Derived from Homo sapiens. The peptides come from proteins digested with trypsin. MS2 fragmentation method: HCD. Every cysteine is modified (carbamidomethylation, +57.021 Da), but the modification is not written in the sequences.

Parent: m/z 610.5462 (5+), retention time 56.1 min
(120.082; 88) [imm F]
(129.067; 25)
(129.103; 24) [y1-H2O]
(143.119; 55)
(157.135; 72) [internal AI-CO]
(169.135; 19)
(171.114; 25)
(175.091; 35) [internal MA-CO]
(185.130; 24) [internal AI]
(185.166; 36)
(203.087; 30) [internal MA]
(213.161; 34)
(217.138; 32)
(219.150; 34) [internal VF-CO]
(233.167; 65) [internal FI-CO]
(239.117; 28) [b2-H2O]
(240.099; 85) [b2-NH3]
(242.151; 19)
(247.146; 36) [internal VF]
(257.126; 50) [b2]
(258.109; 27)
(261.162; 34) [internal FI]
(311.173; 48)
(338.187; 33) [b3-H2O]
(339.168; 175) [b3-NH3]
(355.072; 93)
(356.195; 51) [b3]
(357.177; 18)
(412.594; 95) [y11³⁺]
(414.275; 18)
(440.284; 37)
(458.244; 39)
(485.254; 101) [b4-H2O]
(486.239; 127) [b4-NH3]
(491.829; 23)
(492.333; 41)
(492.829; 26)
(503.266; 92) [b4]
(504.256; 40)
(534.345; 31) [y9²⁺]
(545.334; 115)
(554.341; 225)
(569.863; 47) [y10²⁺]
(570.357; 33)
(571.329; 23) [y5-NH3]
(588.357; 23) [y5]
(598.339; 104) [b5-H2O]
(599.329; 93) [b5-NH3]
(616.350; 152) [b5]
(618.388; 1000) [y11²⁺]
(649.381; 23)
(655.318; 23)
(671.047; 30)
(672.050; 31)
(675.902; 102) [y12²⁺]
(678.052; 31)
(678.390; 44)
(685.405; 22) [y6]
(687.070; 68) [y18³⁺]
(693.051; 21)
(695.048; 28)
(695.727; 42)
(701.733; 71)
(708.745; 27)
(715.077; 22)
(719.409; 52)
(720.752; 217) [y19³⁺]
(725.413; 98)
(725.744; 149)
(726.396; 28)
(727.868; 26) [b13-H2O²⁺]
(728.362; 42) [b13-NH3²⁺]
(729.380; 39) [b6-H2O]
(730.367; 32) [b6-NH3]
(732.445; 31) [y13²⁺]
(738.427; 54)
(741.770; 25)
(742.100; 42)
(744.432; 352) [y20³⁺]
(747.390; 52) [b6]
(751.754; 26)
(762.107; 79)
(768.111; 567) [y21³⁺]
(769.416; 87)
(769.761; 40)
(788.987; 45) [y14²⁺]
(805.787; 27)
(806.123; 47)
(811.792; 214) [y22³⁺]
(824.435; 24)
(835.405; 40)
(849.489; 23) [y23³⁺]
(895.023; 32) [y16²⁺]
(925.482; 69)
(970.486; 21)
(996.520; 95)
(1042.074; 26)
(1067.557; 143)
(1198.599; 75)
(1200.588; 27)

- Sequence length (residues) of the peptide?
  It contains 27 residues.

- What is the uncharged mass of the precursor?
  Computed: 3047.695 Da. Method: (m/z − 1.00728) × 5.

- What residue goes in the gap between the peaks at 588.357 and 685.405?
  The gap is 97.048, which matches proline (P), residue mass 97.053.

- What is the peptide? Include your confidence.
  QQVFIMAATNRPDIIDPAILRPGRLDK (prob. 0.99)